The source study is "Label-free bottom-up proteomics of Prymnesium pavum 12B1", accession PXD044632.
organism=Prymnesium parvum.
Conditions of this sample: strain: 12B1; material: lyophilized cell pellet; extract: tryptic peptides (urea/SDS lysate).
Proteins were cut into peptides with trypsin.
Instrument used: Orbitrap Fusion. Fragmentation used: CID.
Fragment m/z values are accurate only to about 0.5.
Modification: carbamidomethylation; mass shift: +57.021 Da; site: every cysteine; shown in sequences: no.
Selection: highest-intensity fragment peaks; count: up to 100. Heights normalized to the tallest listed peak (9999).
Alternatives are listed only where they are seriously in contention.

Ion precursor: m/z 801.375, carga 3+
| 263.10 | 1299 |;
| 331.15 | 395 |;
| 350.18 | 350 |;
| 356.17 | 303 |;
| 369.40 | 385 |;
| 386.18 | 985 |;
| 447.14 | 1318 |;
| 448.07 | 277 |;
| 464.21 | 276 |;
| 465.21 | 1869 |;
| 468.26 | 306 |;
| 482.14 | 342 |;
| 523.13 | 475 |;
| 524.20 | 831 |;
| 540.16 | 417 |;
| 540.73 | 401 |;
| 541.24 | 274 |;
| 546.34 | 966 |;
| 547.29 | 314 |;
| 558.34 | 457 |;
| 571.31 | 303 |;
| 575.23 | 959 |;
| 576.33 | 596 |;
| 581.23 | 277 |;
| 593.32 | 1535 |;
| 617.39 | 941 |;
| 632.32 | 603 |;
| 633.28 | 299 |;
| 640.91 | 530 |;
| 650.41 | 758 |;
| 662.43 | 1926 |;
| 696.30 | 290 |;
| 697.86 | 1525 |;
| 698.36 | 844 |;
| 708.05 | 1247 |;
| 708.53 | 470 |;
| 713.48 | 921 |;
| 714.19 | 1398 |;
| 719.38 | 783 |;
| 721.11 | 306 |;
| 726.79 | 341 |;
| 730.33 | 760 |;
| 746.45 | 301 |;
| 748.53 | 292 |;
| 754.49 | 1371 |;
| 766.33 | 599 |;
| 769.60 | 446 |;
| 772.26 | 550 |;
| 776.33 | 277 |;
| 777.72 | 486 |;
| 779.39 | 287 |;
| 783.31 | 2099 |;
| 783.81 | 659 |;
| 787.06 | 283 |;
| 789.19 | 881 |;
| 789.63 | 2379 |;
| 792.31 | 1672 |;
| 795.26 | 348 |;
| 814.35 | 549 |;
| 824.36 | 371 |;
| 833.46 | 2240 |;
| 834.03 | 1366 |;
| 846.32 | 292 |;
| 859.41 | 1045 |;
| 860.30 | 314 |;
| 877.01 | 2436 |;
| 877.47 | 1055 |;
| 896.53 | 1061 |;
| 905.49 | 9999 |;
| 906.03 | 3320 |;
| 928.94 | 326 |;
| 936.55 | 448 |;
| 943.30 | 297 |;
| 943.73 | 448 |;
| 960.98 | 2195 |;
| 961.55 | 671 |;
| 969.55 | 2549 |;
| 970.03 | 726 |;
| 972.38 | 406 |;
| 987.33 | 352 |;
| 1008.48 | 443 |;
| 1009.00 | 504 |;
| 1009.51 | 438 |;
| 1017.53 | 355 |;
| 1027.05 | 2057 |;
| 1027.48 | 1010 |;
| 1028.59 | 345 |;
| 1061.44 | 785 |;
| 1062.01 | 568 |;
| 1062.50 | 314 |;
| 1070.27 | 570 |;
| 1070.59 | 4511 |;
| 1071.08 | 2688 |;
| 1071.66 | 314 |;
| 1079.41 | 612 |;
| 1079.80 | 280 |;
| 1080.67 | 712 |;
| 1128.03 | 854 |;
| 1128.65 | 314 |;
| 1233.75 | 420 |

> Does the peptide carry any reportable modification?
No modification to report.

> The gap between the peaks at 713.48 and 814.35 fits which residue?
They sit 100.87 apart, and that matches threonine (T) (residue mass 101.05).

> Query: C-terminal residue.
Lysine, K.

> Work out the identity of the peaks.
713.48 y6; 814.35 y7 +T; 1080.67 y9 +HE; 697.86 y12²⁺ +AGW; 754.49 y13²⁺ +I; 833.46 y15²⁺ +GT; 877.01 y16²⁺ +S; 905.49 y17²⁺ +G; 969.55 y18²⁺ +Q; 1027.05 y19²⁺ +D; 1070.59 y20²⁺ +S; 714.19 y20³⁺; 1128.03 y21²⁺ +D; 263.10 b2 +FD; 350.18 b3 +S; 465.21 b4 +D; 593.32 b5 +Q; 650.41 b6 +G; 1008.48 b10; 1079.41 b11 +A; 386.18 y3-H2O; 896.53 y17-H2O²⁺; 447.14 b4-H2O; 575.23 b5-H2O; 776.33 b8-H2O; 448.07 b4-H2O iso1

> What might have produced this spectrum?
1) FDSDQGSGTIAGWHETPVLQEK	confident

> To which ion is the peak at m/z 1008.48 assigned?
Ion: b10. m/z: 1008.48. Corresponds to the first 10 residues (FDSDQGSGTI), charge 1+.

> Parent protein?
W2 domain-containing protein (AB1Y20_014881, A0AB34JYS4), residues 68 to 89.

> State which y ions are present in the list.
y6, y7, y9, y12, y13, y15, y16, y17, y18, y19, y20 and y21.